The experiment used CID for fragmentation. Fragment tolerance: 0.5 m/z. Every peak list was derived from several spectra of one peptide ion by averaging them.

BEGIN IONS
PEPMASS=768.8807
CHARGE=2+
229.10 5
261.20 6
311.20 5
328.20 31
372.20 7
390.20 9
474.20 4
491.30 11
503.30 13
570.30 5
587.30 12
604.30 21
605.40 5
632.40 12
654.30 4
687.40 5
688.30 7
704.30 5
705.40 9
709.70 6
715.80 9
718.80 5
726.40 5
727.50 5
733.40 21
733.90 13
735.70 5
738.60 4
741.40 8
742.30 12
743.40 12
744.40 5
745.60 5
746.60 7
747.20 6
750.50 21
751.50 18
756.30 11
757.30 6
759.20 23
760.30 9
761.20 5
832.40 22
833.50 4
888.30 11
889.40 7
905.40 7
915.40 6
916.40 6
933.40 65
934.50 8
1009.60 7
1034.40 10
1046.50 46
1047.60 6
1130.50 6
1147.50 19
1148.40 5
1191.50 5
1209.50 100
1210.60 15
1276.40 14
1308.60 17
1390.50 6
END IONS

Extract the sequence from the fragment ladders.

Precursor m/z 768.8807 at 2+ works out to 1535.747 Da neutral mass.

y ladder, read from the C-terminal end, beginning with water plus a proton (19.018):
y2 261.20: +242.18 = a gap that fits E + L/I, or K/Q + N (order open)
y3 390.20: +129.00 = E
y4 503.30: +113.10 = L/I
y5 632.40: +129.10 = E
y7 832.40: +200.00 = a gap that fits A + E, or C + P, or L/I + S, or T + V (order open)
y8 933.40: +101.00 = T
y9 1046.50: +113.10 = L/I
y10 1209.50: +163.00 = Y
y11 1308.60: +99.10 = V
End of the y ladder to MH+: 228.15 = a gap that fits D + L/I, or E + V, or M + P, or N + N (order open)

b-ion series, N-terminus onward, starting at 1.007 (a proton):
b2 229.10: +228.09 = a gap that fits D + L/I, or E + V, or M + P, or N + N (order open)
b3 328.20: +99.10 = V
b4 491.30: +163.10 = Y
b5 604.30: +113.00 = L/I
b6 705.40: +101.10 = T
b8 905.40: +200.00 = a gap that fits A + E, or C + P, or L/I + S, or T + V (order open)
b9 1034.40: +129.00 = E
b10 1147.50: +113.10 = L/I
b12 1390.50: +243.00 = a gap that fits D + K/Q, or E + N, or G + W, or R + S (order open)
Going from the last b ion to the whole peptide (MH+ minus water): 128.24 = K/Q

Given the precursor mass, the b ion at 1390.50 and the y ion at 261.20 break bonds that are 113.94 apart: N

Combined: [228.09]VYLT[200.00]ELEN(K/Q). These steps give only the mass of each gap. I and L are not distinguished.

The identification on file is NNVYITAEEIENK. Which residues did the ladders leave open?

Gap 228.09 -> NN (228.086)
Gap 200.00 -> AE (200.080)
The peptide's calculated mass is 1535.747 Da.

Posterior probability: 99%
Fragment ions: y10 at 1209.50, y8 at 933.40, y9 at 1046.50, b3 at 328.20, y7 at 832.40, b5 at 604.30, b10 at 1147.50, y11 at 1308.60, y10 iso1 at 1210.60, y4 at 503.30, b5-NH3 at 587.30, y6-H2O at 743.40, y5 at 632.40, b8-NH3 at 888.30, b4 at 491.30, b9 at 1034.40, b6 at 705.40, y3 at 390.20, y8 iso1 at 934.50, b6-NH3 at 688.30, b8 at 905.40, b8-NH3 iso1 at 889.40, y2 at 261.20, b12 at 1390.50, b10-NH3 at 1130.50, y8-NH3 at 916.40, y9 iso1 at 1047.60, y8-H2O at 915.40, b6-H2O at 687.40, y10-H2O at 1191.50, b10 iso1 at 1148.40, b3-NH3 at 311.20, b2 at 229.10, b4-NH3 at 474.20, y7 iso1 at 833.50